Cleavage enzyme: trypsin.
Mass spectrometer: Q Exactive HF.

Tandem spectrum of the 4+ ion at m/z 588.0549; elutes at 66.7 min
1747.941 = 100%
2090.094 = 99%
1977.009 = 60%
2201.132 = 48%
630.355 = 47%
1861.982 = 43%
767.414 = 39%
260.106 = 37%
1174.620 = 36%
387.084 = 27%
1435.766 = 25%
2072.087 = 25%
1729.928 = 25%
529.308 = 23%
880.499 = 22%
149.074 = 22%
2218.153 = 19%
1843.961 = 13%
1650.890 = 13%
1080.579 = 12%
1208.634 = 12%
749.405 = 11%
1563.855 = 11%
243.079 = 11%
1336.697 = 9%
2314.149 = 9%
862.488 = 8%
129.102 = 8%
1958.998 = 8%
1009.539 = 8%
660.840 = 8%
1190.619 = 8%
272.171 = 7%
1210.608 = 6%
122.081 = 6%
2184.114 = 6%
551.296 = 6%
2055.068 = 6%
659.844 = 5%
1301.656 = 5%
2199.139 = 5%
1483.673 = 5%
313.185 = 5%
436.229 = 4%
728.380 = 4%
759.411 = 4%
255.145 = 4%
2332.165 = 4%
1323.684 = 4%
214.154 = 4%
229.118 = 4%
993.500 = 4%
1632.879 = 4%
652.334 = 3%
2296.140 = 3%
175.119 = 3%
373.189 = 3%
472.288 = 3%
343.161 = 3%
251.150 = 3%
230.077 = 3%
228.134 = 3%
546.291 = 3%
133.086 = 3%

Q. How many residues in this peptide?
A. The peptide has 21 residues.

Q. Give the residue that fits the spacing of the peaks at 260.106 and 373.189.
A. The step is 113.083; leucine or isoleucine (L/I) has residue mass 113.084 and matches it.

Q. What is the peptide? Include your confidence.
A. MQLDNPSKVQQAELHTGSLPR 99%

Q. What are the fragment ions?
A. 1747.94: y16 | 2090.09: y19 | 1977.01: y18 | 2201.13: y20-NH3 | 630.36: y6 | 1861.98: y17 | 767.41: y7 | 260.11: b2 | 1435.77: y13 | 2072.09: y19-H2O | 1729.93: y16-H2O | 529.31: y5 | 880.50: y8 | 2218.15: y20 | 1843.96: y17-H2O | 1650.89: y15 | 1080.58: y10 | 1208.63: y11 | 749.41: y7-H2O | 1563.86: y14 | 243.08: b2-NH3 | 1336.70: y12 | 862.49: y8-H2O | 1959.00: y18-H2O | 1009.54: y9 | 1190.62: y11-H2O | 272.17: y2 | 659.84: y12-H2O^2 | 313.19: internal-PSK | 255.15: y2-NH3 | 229.12: internal-LD | 1632.88: y15-H2O | 175.12: y1 | 373.19: b3 | 472.29: y4 | 343.16: internal-LDN | 251.15: internal-LH | 230.08: internal-DN | 228.13: y4-NH3^2

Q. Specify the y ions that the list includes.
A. y1, y2, y4, y5, y6, y7, y8, y9, y10, y11, y12, y13, y14, y15, y16, y17, y18, y19 and y20.

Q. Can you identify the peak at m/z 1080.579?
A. The peak at m/z 1080.579 comes from y10, that is, the last 10 residues (AELHTGSLPR), charge 1+.

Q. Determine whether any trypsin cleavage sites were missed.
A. 1, located after K8.